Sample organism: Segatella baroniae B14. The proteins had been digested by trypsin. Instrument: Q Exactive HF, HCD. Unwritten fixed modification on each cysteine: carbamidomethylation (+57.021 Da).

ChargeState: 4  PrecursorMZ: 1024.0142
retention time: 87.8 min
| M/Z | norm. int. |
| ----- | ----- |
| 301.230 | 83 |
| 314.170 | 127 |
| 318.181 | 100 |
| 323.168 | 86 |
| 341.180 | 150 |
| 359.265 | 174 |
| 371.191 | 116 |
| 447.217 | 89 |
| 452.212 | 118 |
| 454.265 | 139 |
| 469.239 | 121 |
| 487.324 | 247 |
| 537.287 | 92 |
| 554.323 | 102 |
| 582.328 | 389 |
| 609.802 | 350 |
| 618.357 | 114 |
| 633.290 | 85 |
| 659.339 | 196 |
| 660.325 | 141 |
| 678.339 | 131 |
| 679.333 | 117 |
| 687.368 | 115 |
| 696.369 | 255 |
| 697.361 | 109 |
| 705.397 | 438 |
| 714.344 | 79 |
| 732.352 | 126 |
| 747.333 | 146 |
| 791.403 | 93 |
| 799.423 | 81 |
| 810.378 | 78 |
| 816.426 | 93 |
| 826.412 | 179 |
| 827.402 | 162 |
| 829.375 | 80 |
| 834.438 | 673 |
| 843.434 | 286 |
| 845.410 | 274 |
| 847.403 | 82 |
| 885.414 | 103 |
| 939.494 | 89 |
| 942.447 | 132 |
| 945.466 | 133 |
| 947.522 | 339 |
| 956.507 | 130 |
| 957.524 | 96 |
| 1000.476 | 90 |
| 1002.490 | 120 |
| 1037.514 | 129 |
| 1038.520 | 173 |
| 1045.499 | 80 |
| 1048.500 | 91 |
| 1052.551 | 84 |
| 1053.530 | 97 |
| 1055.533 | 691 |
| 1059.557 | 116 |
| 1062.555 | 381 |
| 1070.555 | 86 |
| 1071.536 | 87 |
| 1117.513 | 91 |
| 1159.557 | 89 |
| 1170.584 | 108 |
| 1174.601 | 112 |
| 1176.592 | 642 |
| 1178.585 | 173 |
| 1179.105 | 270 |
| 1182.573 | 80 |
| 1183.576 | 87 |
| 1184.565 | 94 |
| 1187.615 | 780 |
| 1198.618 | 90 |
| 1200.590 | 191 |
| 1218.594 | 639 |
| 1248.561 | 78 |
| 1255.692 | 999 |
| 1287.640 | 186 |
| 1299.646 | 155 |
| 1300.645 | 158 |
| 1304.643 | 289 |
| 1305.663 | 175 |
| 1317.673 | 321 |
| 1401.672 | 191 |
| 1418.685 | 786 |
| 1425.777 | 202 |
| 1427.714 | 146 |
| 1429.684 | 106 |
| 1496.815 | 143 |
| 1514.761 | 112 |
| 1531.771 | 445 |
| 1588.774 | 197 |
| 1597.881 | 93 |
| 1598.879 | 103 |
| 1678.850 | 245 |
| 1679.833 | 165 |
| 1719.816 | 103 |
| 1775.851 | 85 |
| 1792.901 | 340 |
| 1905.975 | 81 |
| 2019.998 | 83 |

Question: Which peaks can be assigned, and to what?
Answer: 314.170 is int VVD | 341.180 is b4-H2O+ | 359.265 is y3+ | 371.191 is int VVDG | 454.265 is b5-H2O+ | 469.239 is int PVGTN | 487.324 is y4+ | 582.328 is int PVGTNI | 618.357 is y5+ | 687.368 is int PLYVVD | 705.397 is y6+ | 816.426 is y7-H2O+ | 827.402 is b9-H2O+ | 834.438 is y7+ | 845.410 is b9+ | 942.447 is b10+ | 947.522 is y8+ | 1037.514 is b11-H2O+ | 1038.520 is b11-NH3+ | 1055.533 is b11+ | 1062.555 is y9+ | 1159.557 is y10-NH3+ | 1176.592 is y10+ | 1178.585 is y21-H2O++ | 1179.105 is y21-NH3++ | 1187.615 is y21++ | 1200.590 is b12-H2O+ | 1218.594 is b12+ | 1287.640 is y11-NH3+ | 1299.646 is b13-H2O+ | 1300.645 is b13-NH3+ | 1304.643 is y11+ | 1317.673 is b13+ | 1401.672 is y12-NH3+ | 1418.685 is y12+ | 1429.684 is y26-NH3++ | 1514.761 is b15-NH3+ | 1531.771 is b15+ | 1588.774 is b16+ | 1678.850 is y14+ | 1719.816 is b17+ | 1775.851 is y15-NH3+ | 1792.901 is y15+ | 1905.975 is y16+ | 2019.998 is y17+

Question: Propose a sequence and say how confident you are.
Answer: GISTINGSDPLYVVDGMPVGTNINFLNQNDIESMQVLK - 99%

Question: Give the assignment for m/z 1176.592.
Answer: The signal at m/z 1176.592 is annotated y10+: the last 10 residues (NDIESMQVLK), charge 1+.

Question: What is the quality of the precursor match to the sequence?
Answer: Taking 1024.0119 as the calculated m/z, the error equals +2.3 ppm.

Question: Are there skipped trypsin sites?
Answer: Zero.